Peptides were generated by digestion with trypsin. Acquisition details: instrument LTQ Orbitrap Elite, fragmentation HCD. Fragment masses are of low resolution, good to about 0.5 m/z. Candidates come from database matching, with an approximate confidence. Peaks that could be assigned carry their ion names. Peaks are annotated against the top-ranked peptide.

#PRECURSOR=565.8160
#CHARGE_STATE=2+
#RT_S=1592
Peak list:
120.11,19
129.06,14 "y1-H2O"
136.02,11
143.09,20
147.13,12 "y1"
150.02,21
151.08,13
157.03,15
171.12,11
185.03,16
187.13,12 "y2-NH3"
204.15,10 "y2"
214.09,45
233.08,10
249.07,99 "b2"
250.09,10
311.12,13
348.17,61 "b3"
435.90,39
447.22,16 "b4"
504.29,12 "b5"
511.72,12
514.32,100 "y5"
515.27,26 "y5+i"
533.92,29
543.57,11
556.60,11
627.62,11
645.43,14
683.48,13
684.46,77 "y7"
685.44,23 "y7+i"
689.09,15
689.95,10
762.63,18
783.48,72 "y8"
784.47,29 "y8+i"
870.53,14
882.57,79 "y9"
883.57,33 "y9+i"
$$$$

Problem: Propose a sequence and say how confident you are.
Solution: TM[+15.9949]VVGIPNVGK
Probability: 99%

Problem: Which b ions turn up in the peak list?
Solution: b2, b3, b4 and b5.

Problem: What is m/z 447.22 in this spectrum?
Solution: The peak at m/z 447.22 comes from b4, that is, the first 4 residues (TMVV), charge 1+.

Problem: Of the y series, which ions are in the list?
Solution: y1, y2, y5, y7, y8 and y9.

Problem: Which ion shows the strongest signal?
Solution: Ion: y5. m/z: 514.32. Corresponds to the last 5 residues (PNVGK), charge 1+.